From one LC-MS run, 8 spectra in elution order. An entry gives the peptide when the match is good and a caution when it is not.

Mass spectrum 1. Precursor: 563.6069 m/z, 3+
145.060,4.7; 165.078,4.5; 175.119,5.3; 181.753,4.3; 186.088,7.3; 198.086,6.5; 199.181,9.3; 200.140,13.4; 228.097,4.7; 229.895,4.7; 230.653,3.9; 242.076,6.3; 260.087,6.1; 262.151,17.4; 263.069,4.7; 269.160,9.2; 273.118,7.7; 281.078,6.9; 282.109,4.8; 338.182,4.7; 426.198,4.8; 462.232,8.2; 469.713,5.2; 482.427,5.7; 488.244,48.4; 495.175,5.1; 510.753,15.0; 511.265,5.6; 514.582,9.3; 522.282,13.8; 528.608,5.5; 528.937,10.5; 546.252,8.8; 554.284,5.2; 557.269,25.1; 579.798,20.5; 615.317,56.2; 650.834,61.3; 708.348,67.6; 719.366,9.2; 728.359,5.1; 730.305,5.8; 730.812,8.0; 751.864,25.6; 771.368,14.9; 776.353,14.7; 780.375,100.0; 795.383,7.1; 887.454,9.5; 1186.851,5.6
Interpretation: GAGSDAADRPAGVTAESR picked at isotope +1 [99%]
Modifications: none | Elemental formula: C66H110N24O28 | Explained intensity: 66% | Species: [Clostridium] asparagiforme | Neutral mass: 1687.799 Da (M+1 peak)
Ion assignments: y16 2+ (780.375), y14 2+ (708.348), y13 2+ (650.834), y12 2+ (615.317), y15 2+ (751.864), parent-H2O 3+ (557.269), y11 2+ (579.798), y2 (262.151), y16-H2O 2+ (771.368), y10 2+ (522.282), y9 (887.454), y7 (719.366), y5-NH3 (546.252), y4 (462.232), b4 (273.118), b3 (186.088), internal-GSD-H2O (242.076), internal-GSD (260.087), y1 (175.119), internal-GS (145.060)

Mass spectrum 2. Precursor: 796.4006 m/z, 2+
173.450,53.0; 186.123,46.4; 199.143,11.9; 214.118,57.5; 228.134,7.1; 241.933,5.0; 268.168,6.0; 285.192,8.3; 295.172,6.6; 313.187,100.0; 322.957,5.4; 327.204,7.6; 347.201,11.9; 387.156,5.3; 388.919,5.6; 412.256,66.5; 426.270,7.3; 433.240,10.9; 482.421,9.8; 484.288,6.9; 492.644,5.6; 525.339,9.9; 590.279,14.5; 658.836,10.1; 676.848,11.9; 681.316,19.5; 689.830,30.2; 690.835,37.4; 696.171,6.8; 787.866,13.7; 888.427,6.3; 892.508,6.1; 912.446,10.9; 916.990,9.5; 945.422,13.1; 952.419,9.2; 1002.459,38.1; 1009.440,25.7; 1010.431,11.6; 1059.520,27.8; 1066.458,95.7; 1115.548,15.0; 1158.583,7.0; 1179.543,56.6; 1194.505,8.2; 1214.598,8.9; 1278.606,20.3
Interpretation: NVVVIGGGNTAM(+15.99)DTAR picked at isotope +1 [90%]
Modifications: oxidation on M12 | Elemental formula: C64H111N21O24S | Explained intensity: 63% | Neutral mass: 1590.787 Da (M+1 peak)
Ion assignments: b3 (313.187), y11 (1066.458), b4 (412.256), b2 (214.118), y12 (1179.543), a2 (186.123), y11-CH4SO (1002.459), y10 (1009.440), y13 (1278.606), y12-CH4SO (1115.548), y12 2+ (590.279), y3 (347.201), internal-VV (199.143), b5 (525.339), y9 (952.419), a3 (285.192), internal-VIGG (327.204), internal-IGG (228.134), b3-H2O (295.172)

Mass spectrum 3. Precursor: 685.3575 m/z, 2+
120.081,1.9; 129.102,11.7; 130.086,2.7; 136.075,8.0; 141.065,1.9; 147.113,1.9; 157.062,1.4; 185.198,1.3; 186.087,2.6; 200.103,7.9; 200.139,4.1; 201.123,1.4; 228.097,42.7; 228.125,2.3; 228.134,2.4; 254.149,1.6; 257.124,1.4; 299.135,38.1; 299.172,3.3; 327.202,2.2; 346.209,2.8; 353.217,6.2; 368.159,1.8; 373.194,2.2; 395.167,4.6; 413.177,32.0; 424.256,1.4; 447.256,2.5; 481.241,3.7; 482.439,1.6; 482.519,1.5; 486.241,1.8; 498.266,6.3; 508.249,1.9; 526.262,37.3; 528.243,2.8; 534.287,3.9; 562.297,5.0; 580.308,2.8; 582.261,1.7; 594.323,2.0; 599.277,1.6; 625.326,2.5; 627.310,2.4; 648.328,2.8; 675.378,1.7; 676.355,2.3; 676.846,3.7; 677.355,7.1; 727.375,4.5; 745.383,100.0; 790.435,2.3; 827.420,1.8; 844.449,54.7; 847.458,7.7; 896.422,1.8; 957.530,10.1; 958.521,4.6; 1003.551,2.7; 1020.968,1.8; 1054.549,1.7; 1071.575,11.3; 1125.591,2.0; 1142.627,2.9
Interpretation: (+27.99)-AGAANIVPNSTGAAK [90%]
Modifications: formylation on the N-terminus | Elemental formula: C57H96N18O21 | Precursor error: +0.5 ppm | Explained intensity: 84% | Neutral mass: 1368.700 Da
Ion assignments: y8 (745.383), y9 (844.449), b3 (228.097), b4 (299.135), b6 (526.262), b5 (413.177), y1-H2O (129.102), y11 (1071.575), y10 (957.530), a3 (200.103), a6 (498.266), b5-H2O (395.167), y8-H2O (727.375), y2-H2O (200.139), y6 (534.287), parent-NH3 2+ (676.846), internal-ANI (299.172), y12 (1142.627), y7 (648.328), y4 (346.209), internal-PNSTGA (528.243), y1-NH3 (130.086), internal-AN (186.087), y5 (447.256), b7 (625.326), internal-NI (228.134), parent-H2O 2+ (676.355), y8 2+ (373.194), internal-NIV (327.202), y12-NH3 (1125.591), y1 (147.113), b6-H2O (508.249), y9-NH3 (827.420), y11-NH3 (1054.549), internal-NIVP (424.256), y2-NH3 (201.123), internal-AAN (257.124), b2 (157.062)

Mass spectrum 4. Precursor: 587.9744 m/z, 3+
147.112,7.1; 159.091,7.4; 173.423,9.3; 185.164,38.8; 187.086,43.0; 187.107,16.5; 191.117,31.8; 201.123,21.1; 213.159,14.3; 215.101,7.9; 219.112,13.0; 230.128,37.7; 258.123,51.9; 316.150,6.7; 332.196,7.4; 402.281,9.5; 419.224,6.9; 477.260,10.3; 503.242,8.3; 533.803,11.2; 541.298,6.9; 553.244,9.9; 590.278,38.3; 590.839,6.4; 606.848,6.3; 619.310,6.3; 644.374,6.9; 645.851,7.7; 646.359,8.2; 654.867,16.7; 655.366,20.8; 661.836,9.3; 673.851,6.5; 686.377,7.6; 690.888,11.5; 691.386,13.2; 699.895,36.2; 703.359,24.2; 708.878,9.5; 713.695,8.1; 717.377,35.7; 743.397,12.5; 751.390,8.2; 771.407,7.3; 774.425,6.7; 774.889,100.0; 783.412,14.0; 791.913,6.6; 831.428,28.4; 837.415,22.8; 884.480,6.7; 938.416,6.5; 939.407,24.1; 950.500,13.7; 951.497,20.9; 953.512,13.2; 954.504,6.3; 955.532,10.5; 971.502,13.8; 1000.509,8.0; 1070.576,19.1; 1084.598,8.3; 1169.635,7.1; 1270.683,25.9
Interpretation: VLDSAVRDMEIISGQK picked at isotope +1 [90%]
Modifications: none | Elemental formula: C74H129N21O26S | Explained intensity: 25% | Species: [Clostridium] asparagiforme | Neutral mass: 1760.901 Da (M+1 peak)
Ion assignments: y14 2+ (774.889), a2 (185.164), y13 2+ (717.377), y15 2+ (831.428), b2 (213.159), y3 (332.196), y1 (147.112), y4 (419.224), y7 (774.425), internal-LDS (316.150), y12 2+ (673.851)

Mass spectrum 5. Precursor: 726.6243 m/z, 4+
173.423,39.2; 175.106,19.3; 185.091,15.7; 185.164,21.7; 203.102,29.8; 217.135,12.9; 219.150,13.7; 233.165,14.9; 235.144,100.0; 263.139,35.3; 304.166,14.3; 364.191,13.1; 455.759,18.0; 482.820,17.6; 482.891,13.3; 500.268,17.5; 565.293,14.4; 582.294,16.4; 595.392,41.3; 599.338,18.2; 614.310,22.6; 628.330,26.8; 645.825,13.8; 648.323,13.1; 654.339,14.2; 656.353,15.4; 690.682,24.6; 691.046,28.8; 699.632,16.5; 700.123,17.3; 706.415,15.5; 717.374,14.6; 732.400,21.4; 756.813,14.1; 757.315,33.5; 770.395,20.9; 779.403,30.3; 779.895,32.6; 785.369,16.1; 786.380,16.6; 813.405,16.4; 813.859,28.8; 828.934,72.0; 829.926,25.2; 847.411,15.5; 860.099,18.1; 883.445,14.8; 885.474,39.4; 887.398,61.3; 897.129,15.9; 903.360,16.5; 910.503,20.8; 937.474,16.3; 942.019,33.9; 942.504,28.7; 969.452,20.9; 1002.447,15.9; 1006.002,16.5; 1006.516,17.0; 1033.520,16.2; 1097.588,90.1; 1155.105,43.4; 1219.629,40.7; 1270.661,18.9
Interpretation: VYTTEDPDVLIVSYKDDATAFNGLKK picked at isotope +1 [90%]
Modifications: none | Elemental formula: C131H204N30O44 | Explained intensity: 37% | Neutral mass: 2902.468 Da (M+1 peak)
Ion assignments: a2 (235.144), y20 2+ (1097.588), y15 2+ (828.934), y21 2+ (1155.105), y22 2+ (1219.629), y16 2+ (885.474), b2 (263.139), y17 2+ (942.019), y14 2+ (779.403), y21 3+ (770.395), b8-H2O (903.360), y22 3+ (813.405), b9-H2O (1002.447), y6 (706.415), y12 2+ (654.339), b3 (364.191)

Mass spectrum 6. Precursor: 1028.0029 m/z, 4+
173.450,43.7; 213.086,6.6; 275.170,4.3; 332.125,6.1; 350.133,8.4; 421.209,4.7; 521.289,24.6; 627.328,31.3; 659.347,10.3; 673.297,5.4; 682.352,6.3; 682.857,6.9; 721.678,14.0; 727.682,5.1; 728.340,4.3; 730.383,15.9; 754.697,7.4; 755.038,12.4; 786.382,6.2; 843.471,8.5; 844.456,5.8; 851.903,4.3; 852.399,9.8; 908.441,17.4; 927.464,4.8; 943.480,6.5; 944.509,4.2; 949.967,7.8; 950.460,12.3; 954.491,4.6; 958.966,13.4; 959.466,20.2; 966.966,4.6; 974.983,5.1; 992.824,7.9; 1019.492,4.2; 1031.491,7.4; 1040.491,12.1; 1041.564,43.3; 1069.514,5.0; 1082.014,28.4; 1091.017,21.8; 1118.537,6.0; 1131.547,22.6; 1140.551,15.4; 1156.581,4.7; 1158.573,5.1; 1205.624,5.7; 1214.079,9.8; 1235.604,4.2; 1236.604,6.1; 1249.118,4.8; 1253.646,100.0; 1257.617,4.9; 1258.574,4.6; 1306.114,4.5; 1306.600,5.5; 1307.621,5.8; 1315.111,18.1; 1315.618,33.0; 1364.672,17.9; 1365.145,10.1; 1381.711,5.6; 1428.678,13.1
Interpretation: N(+0.98)GYTHVITDRLNEMGLTYTVFSDVQPDPTLANAQAGAK [80%] / other [20%]
Neutral mass: 4107.982 Da
Ion assignments: y13 (1253.646), y11 (1041.564), b23 2+ isotope (1315.618), y13 2+ (627.328), b19-H2O 2+ (1082.014), y11 2+ (521.289), b20-H2O 2+ (1131.547), b19 2+ (1091.017), b17 2+ isotope (959.466), b23 2+ (1315.111), b24 2+ (1364.672), b16 2+ (908.441), y8 (730.383), b20 2+ (1140.551), b17 2+ (958.966), b25 2+ (1428.678), b17-NH3 2+ (950.460), b18 2+ (1040.491), y7 (659.347), b21 2+ (1214.079), y9 (843.471), internal-FSD (350.133), b17-H2O 2+ (949.967), b18-H2O 2+ (1031.491), y14-NH3 2+ (682.857), internal-PD (213.086), y14-H2O 2+ (682.352), b7 (786.382), y13-NH3 (1236.604), internal-FSD-H2O (332.125), y14 (1381.711), b23-NH3 2+ (1306.600), b6 (673.297), b19 3+ (727.682), b10 (1158.573), b22 2+ (1257.617), y12 (1156.581), b23-H2O 2+ (1306.114), y3 (275.170), b15 2+ (851.903), y10 (944.509)

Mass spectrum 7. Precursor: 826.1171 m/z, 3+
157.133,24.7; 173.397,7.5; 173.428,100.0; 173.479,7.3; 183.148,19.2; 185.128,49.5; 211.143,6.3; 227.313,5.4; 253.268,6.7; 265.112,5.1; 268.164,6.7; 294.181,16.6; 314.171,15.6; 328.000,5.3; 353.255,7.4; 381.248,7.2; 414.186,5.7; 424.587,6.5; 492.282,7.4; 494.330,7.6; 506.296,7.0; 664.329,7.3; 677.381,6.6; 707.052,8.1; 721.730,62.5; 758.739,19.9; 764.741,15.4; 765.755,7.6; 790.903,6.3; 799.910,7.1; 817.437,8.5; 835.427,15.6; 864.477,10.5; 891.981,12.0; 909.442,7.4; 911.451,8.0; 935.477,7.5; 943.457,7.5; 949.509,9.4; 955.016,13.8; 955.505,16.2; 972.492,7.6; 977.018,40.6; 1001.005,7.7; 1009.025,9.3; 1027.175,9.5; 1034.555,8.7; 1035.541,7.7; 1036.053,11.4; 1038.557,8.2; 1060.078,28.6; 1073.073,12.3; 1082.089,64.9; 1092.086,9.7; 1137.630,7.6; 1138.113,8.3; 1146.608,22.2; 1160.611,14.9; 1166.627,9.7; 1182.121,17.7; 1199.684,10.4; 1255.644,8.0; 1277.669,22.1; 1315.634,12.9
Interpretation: none found
Neutral mass: 2475.329 Da

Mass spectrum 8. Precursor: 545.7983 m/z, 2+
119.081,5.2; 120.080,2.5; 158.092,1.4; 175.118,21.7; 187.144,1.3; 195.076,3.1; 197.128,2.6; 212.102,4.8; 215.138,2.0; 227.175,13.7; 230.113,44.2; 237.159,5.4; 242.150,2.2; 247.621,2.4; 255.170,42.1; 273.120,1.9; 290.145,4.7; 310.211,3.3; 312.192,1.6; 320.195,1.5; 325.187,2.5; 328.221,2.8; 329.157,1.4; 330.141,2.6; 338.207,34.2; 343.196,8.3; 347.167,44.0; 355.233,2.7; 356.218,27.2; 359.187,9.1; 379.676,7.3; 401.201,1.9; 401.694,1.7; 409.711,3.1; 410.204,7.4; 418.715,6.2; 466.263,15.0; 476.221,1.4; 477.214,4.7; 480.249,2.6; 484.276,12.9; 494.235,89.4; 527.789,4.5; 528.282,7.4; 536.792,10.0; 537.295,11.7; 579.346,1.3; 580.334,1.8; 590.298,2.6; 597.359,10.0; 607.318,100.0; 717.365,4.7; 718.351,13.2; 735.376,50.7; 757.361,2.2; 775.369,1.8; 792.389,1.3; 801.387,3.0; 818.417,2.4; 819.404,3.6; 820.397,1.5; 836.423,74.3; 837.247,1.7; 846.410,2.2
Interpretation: (+27.99)-LITQLFGDR [85%] / other [15%]
Modifications: formylation on the N-terminus | Elemental formula: C49H79N13O15 | Precursor error: +0.2 ppm | Explained intensity: 92% | Neutral mass: 1089.582 Da
Ion assignments: y5 (607.318), y4 (494.235), y7 (836.423), y6 (735.376), internal-TQ (230.113), y3 (347.167), b2 (255.170), b3-H2O (338.207), b3 (356.218), y1 (175.118), b4-H2O (466.263), a2 (227.175), y6-NH3 (718.351), b4 (484.276), parent-H2O 2+ isotope (537.295), b5 (597.359), parent-H2O 2+ (536.792), y6-H2O 2+ (359.187), internal-ITQ (343.196), y7-NH3 2+ (410.204), y7 2+ (418.715), b2-H2O (237.159), internal-TQ-H2O (212.102), y6-H2O (717.365), y2 (290.145), y7-NH3 (819.404), y7-H2O 2+ (409.711), a3 (328.221), y3-NH3 (330.141), internal-IT-H2O (197.128), internal-ITQ-H2O (325.187), imm. F (120.080), y7-H2O (818.417), y4 2+ (247.621), internal-QL (242.150), internal-IT (215.138), y2-NH3 (273.120), b5-NH3 (580.334), y1-NH3 (158.092), y3-H2O (329.157), y4-H2O (476.221), b5-H2O (579.346), internal-IT-CO (187.144)

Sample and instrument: Conditions of this sample: material: cell lysate; treatment: vehicle (DMSO); time: 4 h. Digestion enzyme: trypsin. Source instrument: Orbitrap Fusion.